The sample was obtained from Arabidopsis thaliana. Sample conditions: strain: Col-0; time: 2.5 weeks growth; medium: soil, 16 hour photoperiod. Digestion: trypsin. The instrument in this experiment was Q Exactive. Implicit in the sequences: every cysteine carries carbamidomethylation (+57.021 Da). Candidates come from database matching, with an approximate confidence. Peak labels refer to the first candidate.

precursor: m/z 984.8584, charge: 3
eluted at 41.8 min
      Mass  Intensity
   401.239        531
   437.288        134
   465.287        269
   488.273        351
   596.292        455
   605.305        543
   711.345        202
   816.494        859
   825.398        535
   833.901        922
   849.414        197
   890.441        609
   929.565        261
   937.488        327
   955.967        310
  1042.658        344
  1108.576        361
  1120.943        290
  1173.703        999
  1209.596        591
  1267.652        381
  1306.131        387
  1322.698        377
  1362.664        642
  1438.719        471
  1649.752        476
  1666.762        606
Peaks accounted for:
- y4, 401.239
- y5, 488.273
- y8, 816.494
- y9, 929.565
- y10, 1042.658
- y11, 1173.703
- b4, 465.287
- b8, 937.488
- b11, 1209.596
- b11(2+), 605.305
- b12, 1322.698
- b15, 1666.762
- b15(2+), 833.901
- b16(2+), 890.441
- b17(2+), 955.967
- b11-18(2+), 596.292
- b15-17, 1649.752
- b23-18(2+), 1267.652
- a4, 437.288
Leading candidate: IITHPNFNGNTLDNDIMLIKLSSPATL
Est. probability: 0.90
Could also be: -
Modifications: none
Calculated mass: 2951.5426 Da
Cleavages seen: 11 of 26
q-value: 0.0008
Protein: Trypsin (P00761)
Residues: 78-104
Precursor neutral mass: 2951.553 Da
Specificity: one end was not made by the enzyme
Order not shown by the fragments: I1-H4, P5-N8, G9-T11, D13-D15, K20-S22, P24-L27